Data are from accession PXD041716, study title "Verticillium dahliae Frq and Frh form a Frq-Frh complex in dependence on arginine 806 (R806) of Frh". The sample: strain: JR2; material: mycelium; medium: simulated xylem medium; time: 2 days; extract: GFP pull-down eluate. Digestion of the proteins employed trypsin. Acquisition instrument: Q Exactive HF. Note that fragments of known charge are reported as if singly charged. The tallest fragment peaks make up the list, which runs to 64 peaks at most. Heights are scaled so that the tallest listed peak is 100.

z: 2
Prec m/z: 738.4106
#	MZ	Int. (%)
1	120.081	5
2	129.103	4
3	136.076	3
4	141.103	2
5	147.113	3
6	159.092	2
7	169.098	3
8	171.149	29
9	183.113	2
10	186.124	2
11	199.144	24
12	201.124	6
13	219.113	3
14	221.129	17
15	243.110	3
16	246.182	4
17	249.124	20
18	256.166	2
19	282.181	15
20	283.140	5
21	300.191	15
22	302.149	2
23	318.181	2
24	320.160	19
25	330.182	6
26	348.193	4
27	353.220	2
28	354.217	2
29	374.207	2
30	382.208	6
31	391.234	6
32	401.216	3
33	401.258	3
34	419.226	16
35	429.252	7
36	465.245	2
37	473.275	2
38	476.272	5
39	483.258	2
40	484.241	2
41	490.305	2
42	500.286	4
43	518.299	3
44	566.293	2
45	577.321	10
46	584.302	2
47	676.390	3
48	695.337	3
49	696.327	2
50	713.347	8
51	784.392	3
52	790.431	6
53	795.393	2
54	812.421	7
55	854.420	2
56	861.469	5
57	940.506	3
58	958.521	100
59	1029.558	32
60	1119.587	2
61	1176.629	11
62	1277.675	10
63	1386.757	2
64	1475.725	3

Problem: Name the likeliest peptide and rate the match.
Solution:
- VVTFAPANVTTEVK, probability 99%

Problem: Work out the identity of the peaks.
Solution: 120.081 = imm. F, 129.103 = y1-18, 141.103 = internal AP-28, 147.113 = y1, 169.098 = internal AP, 171.149 = a2, 183.113 = internal VT-18, 199.144 = b2, 201.124 = internal VT, 219.113 = internal FA, 221.129 = internal TF-28, 246.182 = y2, 249.124 = internal TF, 282.181 = b3-18, 283.140 = internal PAN, 300.191 = b3, 302.149 = internal TFA-18, 320.160 = internal TFA, 330.182 = internal VTF-18, 348.193 = internal VTF, 382.208 = internal PANV, 419.226 = internal VTFA, 429.252 = b4-18, 476.272 = y4, 483.258 = internal PANVT, 490.305 = a5, 500.286 = b5-18, 518.299 = b5, 577.321 = y5, 584.302 = internal PANVTT, 676.390 = y6, 790.431 = y7, 861.469 = y8, 940.506 = y9-18, 958.521 = y9, 1029.558 = y10, 1176.629 = y11, 1277.675 = y12

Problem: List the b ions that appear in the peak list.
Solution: b2, b3 and b5.